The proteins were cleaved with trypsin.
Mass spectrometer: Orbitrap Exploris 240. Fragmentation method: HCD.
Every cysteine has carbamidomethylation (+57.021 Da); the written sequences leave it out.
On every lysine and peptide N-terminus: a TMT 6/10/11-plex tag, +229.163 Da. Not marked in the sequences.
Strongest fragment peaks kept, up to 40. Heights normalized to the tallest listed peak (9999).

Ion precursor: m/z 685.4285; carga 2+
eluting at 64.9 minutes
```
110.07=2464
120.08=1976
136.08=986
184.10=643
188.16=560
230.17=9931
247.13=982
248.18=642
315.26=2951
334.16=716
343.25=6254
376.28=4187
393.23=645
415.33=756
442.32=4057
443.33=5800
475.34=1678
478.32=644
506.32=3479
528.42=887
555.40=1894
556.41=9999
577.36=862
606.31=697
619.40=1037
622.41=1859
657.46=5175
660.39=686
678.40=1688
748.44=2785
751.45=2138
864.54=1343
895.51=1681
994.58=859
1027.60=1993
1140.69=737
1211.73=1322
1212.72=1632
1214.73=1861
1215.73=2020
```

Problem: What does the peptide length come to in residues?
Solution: Peptide length = 7 residues.

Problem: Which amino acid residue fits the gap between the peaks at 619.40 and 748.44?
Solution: The gap amounts to 129.04; the matching residue is glutamate (E) at residue mass 129.04.

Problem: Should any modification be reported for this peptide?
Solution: No modifications to list.

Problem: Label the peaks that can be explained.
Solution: 376.28 is y(1) | 475.34 is y(2) | 622.41 is y(3) | 751.45 is y(4) | 864.54 is y(5) | 1027.60 is y(6) | 343.25 is b(1) | 506.32 is b(2) | 619.40 is b(3) | 748.44 is b(4) | 895.51 is b(5) | 994.58 is b(6) | 315.26 is a(1) | 478.32 is a(2) | 120.08 is Imm-F | 136.08 is Imm-Y | 230.17 is cleaved tag

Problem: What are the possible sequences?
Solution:
1) LYIEFVK (99%)

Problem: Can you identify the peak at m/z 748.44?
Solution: The signal at m/z 748.44 is annotated b(4): the first 4 residues (LYIE), charge 1+.

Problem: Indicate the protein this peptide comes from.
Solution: Malectin (Mlec, Q6ZQI3), residues 190 to 196.

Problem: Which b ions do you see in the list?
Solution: b1, b2, b3, b4, b5 and b6.